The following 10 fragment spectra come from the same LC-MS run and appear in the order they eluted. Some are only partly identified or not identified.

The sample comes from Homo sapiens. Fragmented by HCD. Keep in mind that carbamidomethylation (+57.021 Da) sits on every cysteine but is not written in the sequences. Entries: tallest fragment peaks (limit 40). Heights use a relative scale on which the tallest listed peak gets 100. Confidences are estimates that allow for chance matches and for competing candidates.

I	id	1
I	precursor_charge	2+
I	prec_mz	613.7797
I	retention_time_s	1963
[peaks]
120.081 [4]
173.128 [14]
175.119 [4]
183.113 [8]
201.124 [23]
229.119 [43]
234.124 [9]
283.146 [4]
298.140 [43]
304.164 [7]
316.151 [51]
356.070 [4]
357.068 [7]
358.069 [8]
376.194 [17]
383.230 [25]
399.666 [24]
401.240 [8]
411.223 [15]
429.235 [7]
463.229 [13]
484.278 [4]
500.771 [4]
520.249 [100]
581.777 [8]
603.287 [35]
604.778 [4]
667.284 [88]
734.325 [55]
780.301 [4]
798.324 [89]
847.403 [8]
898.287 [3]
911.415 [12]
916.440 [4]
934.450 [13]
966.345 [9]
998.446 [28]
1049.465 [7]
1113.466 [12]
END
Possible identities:
1. LDSLMM(ox)GSGSGR, secure, 99%
Modified residues: oxidation on M6
Calculated mass: 1225.5431 Da
Error: +1.4 ppm
Protein: TLD domain-containing protein 2 (TLDC2, A0PJX2)
Peak labels: y1 +R = 175.12, y4 +GSG = 376.19, y5 +S = 463.23, y6 +G = 520.25, y7 +M(ox) = 667.28, y8 +M = 798.32, y8^2 = 399.67, y9 +L = 911.42, y10 +S = 998.45, y11 +D = 1113.47, b2 +LD = 229.12, b3 +S = 316.15, b4 +L = 429.24, y7-CH4SO = 603.29, y8-CH4SO = 734.33, y10-CH4SO = 934.45, y11-CH4SO = 1049.47, b3-H2O = 298.14, b4-H2O = 411.22, a2 = 201.12, a4 = 401.24, precursor-CH4SO^2 = 581.78, precursor-H2O^2 = 604.78

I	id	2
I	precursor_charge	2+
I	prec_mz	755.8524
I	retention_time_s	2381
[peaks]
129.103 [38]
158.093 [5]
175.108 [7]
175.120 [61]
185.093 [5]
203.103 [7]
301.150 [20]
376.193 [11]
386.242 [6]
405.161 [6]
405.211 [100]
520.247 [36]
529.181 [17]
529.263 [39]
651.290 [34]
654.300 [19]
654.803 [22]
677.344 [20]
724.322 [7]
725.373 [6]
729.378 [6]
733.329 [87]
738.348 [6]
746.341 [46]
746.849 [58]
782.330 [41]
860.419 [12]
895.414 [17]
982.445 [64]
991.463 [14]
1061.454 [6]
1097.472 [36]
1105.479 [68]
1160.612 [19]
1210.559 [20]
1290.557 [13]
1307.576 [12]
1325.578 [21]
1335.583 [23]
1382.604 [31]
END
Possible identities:
1. KGDLDSLMMGSGSGR, secure, 99%
Modified residues: none
Calculated mass: 1509.6916 Da
Error: -0.9 ppm
Protein: TLD domain-containing protein 2 (TLDC2, A0PJX2)
Peak labels: y1 +R = 175.12, y4 +GSG = 376.19, y6 +GS = 520.25, y7 +M = 651.29, y8 +M = 782.33, y9 +L = 895.41, y10 +S = 982.45, y11 +D = 1097.47, y12 +L = 1210.56, y13 +D = 1325.58, y14 +G = 1382.60, b3 +KGD = 301.15, b5 +LD = 529.26, b7 +SL = 729.38, b8 +M = 860.42, b9 +M = 991.46, y1-NH3 = 158.09, y13-H2O = 1307.58, precursor-H2O^2 = 746.85

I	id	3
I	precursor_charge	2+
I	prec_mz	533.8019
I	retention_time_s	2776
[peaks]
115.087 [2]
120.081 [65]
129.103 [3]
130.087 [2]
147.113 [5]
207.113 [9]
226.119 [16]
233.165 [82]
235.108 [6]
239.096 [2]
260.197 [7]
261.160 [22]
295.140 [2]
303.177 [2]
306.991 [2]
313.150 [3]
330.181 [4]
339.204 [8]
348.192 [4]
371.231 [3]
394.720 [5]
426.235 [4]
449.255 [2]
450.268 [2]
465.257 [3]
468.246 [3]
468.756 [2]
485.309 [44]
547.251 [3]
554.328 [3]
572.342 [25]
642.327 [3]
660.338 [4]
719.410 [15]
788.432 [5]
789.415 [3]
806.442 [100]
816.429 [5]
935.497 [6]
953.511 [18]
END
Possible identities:
1. LFSFSPQLK, secure, 99%
Modified residues: none
Calculated mass: 1065.5859 Da
Error: +3.2 ppm
Protein: TLD domain-containing protein 2 (TLDC2, A0PJX2)
Peak labels: y1 +K = 147.11, y2 +L = 260.20, y4 +PQ = 485.31, y5 +S = 572.34, y6 +F = 719.41, y7 +S = 806.44, y8 +F = 953.51, b2 +LF = 261.16, b3 +S = 348.19, y1-H2O = 129.10, y1-NH3 = 130.09, y3-NH3 = 371.23, y5-H2O = 554.33, y7-H2O = 788.43, y7-NH3 = 789.42, y7-H2O^2 = 394.72, y8-H2O = 935.50, b3-H2O = 330.18, a2 = 233.17, internal-FS-CO = 207.11, internal-PQ = 226.12, internal-FS = 235.11, internal-SPQ-H2O = 295.14, internal-SPQ = 313.15, internal-PQL = 339.20, internal-SPQL = 426.24, immonium F = 120.08

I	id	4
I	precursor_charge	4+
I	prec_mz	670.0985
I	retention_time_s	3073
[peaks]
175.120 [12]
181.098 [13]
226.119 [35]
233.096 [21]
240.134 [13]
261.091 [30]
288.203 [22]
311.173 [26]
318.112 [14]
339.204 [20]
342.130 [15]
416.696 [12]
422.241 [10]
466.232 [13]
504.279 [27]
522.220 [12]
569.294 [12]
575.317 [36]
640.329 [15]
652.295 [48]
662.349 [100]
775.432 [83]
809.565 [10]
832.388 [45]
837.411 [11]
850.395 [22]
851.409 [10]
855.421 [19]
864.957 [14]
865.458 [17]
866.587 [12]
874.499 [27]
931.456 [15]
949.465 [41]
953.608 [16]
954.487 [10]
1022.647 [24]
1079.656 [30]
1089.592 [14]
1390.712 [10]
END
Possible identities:
1. PAAAPEDPTVPQLTEASQVLSASEIR, secure, 99%
Modified residues: none
Calculated mass: 2676.3606 Da
Error: +1.6 ppm
Protein: TLD domain-containing protein 2 (TLDC2, A0PJX2)
Peak labels: y1 +R = 175.12, y2 +I = 288.20, y4 +SE = 504.28, y5 +A = 575.32, y6 +S = 662.35, y7 +L = 775.43, y8 +V = 874.50, y10 +SQ = 1089.59, y13 +TEA = 1390.71, y16^2 +PQL = 864.96, b3 +PAA = 240.13, b4 +A = 311.17, b7 +PED = 652.30, b9 +PT = 850.40, b10 +V = 949.47, b9-H2O = 832.39, b10-H2O = 931.46, internal-PQ = 226.12, internal-PQL = 339.20, internal-PED = 342.13, internal-PQLTE = 569.29, internal-PQLTEA = 640.33, y16^2+i = 865.46

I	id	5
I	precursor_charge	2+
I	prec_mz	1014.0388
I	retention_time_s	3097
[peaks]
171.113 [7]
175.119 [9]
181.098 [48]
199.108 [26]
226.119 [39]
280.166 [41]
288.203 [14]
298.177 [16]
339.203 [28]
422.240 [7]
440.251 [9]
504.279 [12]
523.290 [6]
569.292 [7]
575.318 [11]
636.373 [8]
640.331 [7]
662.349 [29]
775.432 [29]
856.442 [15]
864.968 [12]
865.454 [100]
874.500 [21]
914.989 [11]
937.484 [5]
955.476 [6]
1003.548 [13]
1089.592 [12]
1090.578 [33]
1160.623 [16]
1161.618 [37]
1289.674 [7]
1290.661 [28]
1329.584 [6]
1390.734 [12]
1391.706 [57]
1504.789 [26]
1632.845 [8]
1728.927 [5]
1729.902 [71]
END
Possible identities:
1. PTVPQLTEASQ(deam)VLSASEIR, secure, 99%
Modified residues: deamidation on Q11
Calculated mass: 2026.0583 Da
Error: +2.4 ppm
Protein: TLD domain-containing protein 2 (TLDC2, A0PJX2)
Peak labels: y1 +R = 175.12, y2 +I = 288.20, y4 +SE = 504.28, y5 +A = 575.32, y6 +S = 662.35, y7 +L = 775.43, y8 +V = 874.50, y9 +Q(deam) = 1003.55, y10 +S = 1090.58, y11 +A = 1161.62, y12 +E = 1290.66, y13 +T = 1391.71, y14 +L = 1504.79, y15 +Q = 1632.85, y16 +P = 1729.90, y16^2 = 865.45, y17^2 +V = 914.99, b2 +PT = 199.11, b3 +V = 298.18, b5 +PQ = 523.29, b6 +L = 636.37, y16-H2O^2 = 856.44, b2-H2O = 181.10, b3-H2O = 280.17, a2 = 171.11, internal-PQ = 226.12, internal-PQL = 339.20, internal-PQLT = 440.25, internal-PQLTE = 569.29, internal-PQLTEA = 640.33

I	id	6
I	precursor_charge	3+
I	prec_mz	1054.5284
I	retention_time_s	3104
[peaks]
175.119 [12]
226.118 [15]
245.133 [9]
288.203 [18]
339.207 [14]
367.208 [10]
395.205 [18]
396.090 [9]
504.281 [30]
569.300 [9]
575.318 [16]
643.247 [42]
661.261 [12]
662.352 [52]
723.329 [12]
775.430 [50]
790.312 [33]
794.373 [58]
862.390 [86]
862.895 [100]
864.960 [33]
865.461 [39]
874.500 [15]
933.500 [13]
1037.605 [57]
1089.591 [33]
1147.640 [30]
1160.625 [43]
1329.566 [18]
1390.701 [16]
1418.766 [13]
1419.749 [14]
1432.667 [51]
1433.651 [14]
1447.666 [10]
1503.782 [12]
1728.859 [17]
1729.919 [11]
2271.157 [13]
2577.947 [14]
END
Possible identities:
1. EAAPDPAAAPEDPTVPQLTEASQVLSASEIR picked at isotope +1, probable, 85%
2. something else, outside chance, 15%
Modified residues: none
Calculated mass: 3159.5572 Da
Protein: TLD domain-containing protein 2 (TLDC2, A0PJX2)
Peak labels: y1 +R = 175.12, y2 +I = 288.20, y4 +SE = 504.28, y5 +A = 575.32, y6 +S = 662.35, y7 +L = 775.43, y8 +V = 874.50, y10 +SQ = 1089.59, y11 +A = 1160.63, y13 +TE = 1390.70, y14 +L = 1503.78, y16^2 +PQ = 864.96, b8 = 723.33, b9 +A = 794.37, b15 = 1432.67, internal-PQ = 226.12, y16^2+i = 865.46

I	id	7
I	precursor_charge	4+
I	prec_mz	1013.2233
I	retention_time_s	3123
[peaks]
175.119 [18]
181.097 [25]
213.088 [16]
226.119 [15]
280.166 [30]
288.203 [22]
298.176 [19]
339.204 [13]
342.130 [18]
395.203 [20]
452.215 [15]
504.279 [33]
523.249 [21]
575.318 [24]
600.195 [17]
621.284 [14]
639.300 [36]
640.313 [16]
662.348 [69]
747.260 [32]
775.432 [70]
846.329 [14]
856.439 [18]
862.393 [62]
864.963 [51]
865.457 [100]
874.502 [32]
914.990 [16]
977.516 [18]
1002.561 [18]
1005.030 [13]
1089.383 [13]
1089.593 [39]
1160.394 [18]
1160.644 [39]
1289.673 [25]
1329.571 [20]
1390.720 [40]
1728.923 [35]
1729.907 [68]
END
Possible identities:
1. NEEEEEEEAAPDPAAAPEDPTVPQLTEASQVLSASEIR picked at isotope +1, favoured, 70%
2. NEEEEEEEAAPDPAAAPEDPTVPQ(deam)LTEASQVLSASEIR, outside chance, 15%
The 1 Da shift has two readings: isotope or deamidation.
Protein: TLD domain-containing protein 2 (TLDC2, A0PJX2)
Peak labels (best match): y1 +R = 175.12, y2 +I = 288.20, y4 +SE = 504.28, y5 +A = 575.32, y6 +S = 662.35, y7 +L = 775.43, y8 +V = 874.50, y9 +Q = 1002.56, y10 +S = 1089.59, y12 +EA = 1289.67, y13 +T = 1390.72, y16 +PQL = 1728.92, y16^2 = 864.96, b9 = 1089.38, y19-NH3^2 = 1005.03, internal-PD = 213.09, internal-PQ = 226.12, internal-PTV-H2O = 280.17, internal-PTV = 298.18, internal-PQL = 339.20, internal-PED = 342.13, internal-PDPAA = 452.22, internal-PDPAAA = 523.25, internal-PEDPTV = 639.30, y16^2+i = 865.46

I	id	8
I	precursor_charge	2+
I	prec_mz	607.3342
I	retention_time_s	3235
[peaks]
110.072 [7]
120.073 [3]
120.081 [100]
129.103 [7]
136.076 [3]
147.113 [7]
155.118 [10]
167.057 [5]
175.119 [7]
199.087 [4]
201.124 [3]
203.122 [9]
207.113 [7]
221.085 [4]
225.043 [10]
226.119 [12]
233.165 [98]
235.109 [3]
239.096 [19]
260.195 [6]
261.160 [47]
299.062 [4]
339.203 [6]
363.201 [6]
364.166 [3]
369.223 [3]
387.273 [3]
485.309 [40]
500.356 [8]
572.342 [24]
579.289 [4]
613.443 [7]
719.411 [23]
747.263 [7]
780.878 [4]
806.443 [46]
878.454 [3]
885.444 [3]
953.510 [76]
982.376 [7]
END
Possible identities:
1. FLFSFSPQLK, secure, 99%
Modified residues: none
Calculated mass: 1212.6543 Da
Error: -0.4 ppm
Protein: TLD domain-containing protein 2 (TLDC2, A0PJX2)
Peak labels: y1 +K = 147.11, y2 +L = 260.20, y4 +PQ = 485.31, y5 +S = 572.34, y6 +F = 719.41, y7 +S = 806.44, y8 +F = 953.51, b2 +FL = 261.16, y1-H2O = 129.10, a2 = 233.17, internal-FS-CO = 207.11, internal-PQ = 226.12, internal-FS = 235.11, internal-PQL = 339.20, immonium F = 120.08

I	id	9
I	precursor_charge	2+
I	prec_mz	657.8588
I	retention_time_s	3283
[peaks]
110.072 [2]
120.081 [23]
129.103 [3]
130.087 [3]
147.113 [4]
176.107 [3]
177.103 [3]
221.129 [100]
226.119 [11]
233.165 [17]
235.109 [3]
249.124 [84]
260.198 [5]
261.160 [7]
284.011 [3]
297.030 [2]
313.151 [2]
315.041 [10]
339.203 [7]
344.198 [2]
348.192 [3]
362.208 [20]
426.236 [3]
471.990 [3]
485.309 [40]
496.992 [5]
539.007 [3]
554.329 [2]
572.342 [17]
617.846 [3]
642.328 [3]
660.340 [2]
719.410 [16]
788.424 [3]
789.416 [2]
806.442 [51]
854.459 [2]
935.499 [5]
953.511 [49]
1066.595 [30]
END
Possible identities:
1. TFLFSFSPQLK, secure, 99%
Modified residues: none
Calculated mass: 1313.7020 Da
Error: +0.8 ppm
Protein: TLD domain-containing protein 2 (TLDC2, A0PJX2)
Peak labels: y1 +K = 147.11, y2 +L = 260.20, y4 +PQ = 485.31, y5 +S = 572.34, y6 +F = 719.41, y7 +S = 806.44, y8 +F = 953.51, y9 +L = 1066.60, b2 +TF = 249.12, b3 +L = 362.21, y1-H2O = 129.10, y1-NH3 = 130.09, y5-H2O = 554.33, y7-H2O = 788.42, y7-NH3 = 789.42, y8-H2O = 935.50, b3-H2O = 344.20, a2 = 221.13, internal-PQ = 226.12, internal-FL-CO = 233.17, internal-FS = 235.11, internal-FL = 261.16, internal-SPQ = 313.15, internal-PQL = 339.20, internal-LFS = 348.19, internal-SPQL = 426.24, immonium F = 120.08

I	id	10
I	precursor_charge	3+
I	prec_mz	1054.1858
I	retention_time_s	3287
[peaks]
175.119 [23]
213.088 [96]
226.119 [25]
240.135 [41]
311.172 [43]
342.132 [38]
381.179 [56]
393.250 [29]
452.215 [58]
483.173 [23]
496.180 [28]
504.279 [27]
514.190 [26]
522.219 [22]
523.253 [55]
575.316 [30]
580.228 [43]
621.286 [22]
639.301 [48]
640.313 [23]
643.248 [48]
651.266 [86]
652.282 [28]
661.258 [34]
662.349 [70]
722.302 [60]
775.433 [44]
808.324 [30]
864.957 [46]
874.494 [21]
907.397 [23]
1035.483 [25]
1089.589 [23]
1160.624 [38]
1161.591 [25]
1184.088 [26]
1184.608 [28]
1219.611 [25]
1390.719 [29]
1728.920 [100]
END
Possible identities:
1. EAAPDPAAAPEDPTVPQLTEASQVLSASEIR, probable, 90%
Modified residues: none
Calculated mass: 3159.5572 Da
Error: -6.8 ppm
Protein: TLD domain-containing protein 2 (TLDC2, A0PJX2)
Peak labels: y1 +R = 175.12, y4 +SEI = 504.28, y5 +A = 575.32, y6 +S = 662.35, y7 +L = 775.43, y8 +V = 874.49, y10 +SQ = 1089.59, y11 +A = 1160.62, y13 +TE = 1390.72, y16 +PQL = 1728.92, y16^2 = 864.96, y22^2 = 1184.09, y23^2 +A = 1219.61, b7 = 652.28, internal-AAP = 240.14, internal-PAAA = 311.17, internal-PED = 342.13, internal-APDP = 381.18, internal-PDPAA = 452.22, internal-PDPAAA = 523.25, internal-PEDPTV = 639.30